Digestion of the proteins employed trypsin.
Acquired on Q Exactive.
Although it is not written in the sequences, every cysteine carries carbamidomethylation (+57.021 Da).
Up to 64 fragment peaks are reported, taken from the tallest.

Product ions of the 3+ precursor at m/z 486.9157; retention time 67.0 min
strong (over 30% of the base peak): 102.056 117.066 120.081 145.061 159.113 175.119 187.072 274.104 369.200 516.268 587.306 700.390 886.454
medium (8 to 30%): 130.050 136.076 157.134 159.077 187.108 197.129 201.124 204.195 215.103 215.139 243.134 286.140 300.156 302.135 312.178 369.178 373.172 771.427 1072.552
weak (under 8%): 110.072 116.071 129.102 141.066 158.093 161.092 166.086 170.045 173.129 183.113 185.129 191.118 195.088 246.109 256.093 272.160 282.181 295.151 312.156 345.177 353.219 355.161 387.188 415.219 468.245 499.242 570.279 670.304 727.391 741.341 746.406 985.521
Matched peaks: 175.119 -> y1 +R, 312.178 -> y2 +H, 369.200 -> y3 +G, 516.268 -> y4 +F, 587.306 -> y5 +A, 700.390 -> y6 +I, 771.427 -> y7 +A, 886.454 -> y8 +D, 985.521 -> y9 +V, 1072.552 -> y10 +S, 145.061 -> b2 +SG, 274.104 -> b3 +Q[+0.9840], 387.188 -> b4 +L, 158.093 -> y1-NH3, 295.151 -> y2-NH3, 499.242 -> y4-NH3, 570.279 -> y5-NH3, 256.093 -> b3-H2O, 369.178 -> b4-H2O, 670.304 -> b7-H2O, 741.341 -> b8-H2O, 117.066 -> a2, 246.109 -> a3, 157.134 -> int AI-CO, 159.077 -> int GQ[+0.9840]-CO, 159.113 -> int SV-CO, 173.129 -> int LS-CO, 183.113 -> int LS-H2O, 185.129 -> int AI, 187.072 -> int GQ[+0.9840], 187.108 -> int SV, 195.088 -> int GH, 201.124 -> int LS, 215.103 -> int VD, 215.139 -> int Q[+0.9840]L-CO, 243.134 -> int Q[+0.9840]L, 286.140 -> int VDA, 300.156 -> int GQ[+0.9840]L, 302.135 -> int SVD, 373.172 -> int SVDA, 415.219 -> int LSVD, 110.072 -> immonium H, 120.081 -> immonium F
Best candidate: SGQ[+0.9840]LSVDAIAFGHR - very strong, 99%
Molecular formula: C63H99N19O21; Calculated monoisotopic mass: 1457.7263 Da; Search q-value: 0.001; Observed mass: 1457.725 Da